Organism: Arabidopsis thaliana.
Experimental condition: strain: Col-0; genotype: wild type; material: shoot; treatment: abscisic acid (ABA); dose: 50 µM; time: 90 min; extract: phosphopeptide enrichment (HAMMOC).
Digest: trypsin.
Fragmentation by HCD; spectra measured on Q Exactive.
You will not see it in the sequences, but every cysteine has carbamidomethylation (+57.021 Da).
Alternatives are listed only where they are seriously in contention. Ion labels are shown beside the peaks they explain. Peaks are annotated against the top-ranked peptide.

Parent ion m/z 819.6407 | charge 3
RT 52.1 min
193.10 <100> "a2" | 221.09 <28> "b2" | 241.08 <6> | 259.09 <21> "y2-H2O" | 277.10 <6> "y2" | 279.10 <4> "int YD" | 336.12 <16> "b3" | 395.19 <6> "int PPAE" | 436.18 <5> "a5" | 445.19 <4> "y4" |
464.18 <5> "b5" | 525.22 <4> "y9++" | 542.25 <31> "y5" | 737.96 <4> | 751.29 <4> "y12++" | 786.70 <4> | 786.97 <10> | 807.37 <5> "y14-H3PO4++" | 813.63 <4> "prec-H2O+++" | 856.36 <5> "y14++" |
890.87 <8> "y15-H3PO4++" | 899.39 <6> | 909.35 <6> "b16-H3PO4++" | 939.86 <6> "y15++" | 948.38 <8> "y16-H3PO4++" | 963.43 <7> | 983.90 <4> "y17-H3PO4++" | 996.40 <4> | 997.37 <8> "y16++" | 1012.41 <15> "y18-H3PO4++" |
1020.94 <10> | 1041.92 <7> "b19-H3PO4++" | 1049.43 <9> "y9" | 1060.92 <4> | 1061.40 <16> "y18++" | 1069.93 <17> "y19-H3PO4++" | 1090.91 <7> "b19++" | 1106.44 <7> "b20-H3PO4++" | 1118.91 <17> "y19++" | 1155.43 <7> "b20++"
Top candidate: GYDGADS[+79.9663]PIRES[+79.9663]PSRS[+79.9663]PPAEE
Confidence: uncertain
Next best: GYDGADS[+79.9663]PLRES[+79.9663]PSRS[+79.9663]PPAEE - uncertain; GYDGADS[+79.9663]PIRES[+79.9663]PS[+79.9663]RSPPAEE - outside chance
Neutral mass: 2455.900 Da